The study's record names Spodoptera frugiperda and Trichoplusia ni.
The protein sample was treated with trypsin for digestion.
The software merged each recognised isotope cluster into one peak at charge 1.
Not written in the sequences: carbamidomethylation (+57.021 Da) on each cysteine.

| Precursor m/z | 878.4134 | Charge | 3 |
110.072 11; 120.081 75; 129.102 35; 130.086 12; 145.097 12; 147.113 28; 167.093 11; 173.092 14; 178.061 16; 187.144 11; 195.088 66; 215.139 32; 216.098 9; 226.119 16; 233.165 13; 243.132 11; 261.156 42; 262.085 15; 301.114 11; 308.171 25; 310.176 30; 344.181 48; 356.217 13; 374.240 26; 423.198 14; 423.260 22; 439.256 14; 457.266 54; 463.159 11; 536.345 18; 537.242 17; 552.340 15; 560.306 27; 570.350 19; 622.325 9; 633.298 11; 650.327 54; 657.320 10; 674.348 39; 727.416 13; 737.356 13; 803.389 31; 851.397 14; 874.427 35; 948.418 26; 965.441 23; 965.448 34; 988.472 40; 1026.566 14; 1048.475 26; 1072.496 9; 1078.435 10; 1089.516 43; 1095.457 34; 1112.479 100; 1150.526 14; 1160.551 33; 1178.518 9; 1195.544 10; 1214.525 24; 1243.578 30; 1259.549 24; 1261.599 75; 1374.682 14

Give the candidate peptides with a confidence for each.
GHLDNISNNM[Oxidation]FITATNAENGELNK (99%)

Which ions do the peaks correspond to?
H immonium: 110.072
F immonium: 120.081
y1-H2O: 129.102
y1-NH3: 130.086
int TA-CO: 145.097
y1: 147.113
a2: 167.093
int TA: 173.092
int IT-CO: 187.144
b2: 195.088
int IT: 215.139
int TN: 216.098
int EL: 243.132
y2: 261.156
int NM[Oxidation]: 262.085
int ENG: 301.114
b3: 308.171
y3: 374.240
b4: 423.198
int SNNM[Oxidation]: 463.159
b5: 537.242
y5: 560.306
b6-NH3: 633.298
b6: 650.327
y6-NH3: 657.320
y6: 674.348
b7: 737.356
y7: 803.389
b8: 851.397
y8: 874.427
b9-NH3: 948.418
b9: 965.441
y9: 988.472
b10-CH4SO: 1048.475
y10-NH3: 1072.496
y10: 1089.516
b10-NH3: 1095.457
b10: 1112.479
y11: 1160.551
b22-NH3++: 1178.518
b11-CH4SO: 1195.544
y12-H2O: 1243.578
b11: 1259.549
y12: 1261.599
y13: 1374.682

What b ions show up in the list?
b2, b3, b4, b5, b6, b7, b8, b9, b10 and b11.

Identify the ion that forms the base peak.
Ion b10 is the peak at m/z 1112.479: the first 10 residues (GHLDNISNNM), charge 1+.

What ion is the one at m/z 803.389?
Ion y7 is the peak at m/z 803.389: the last 7 residues (ENGELNK), charge 1+.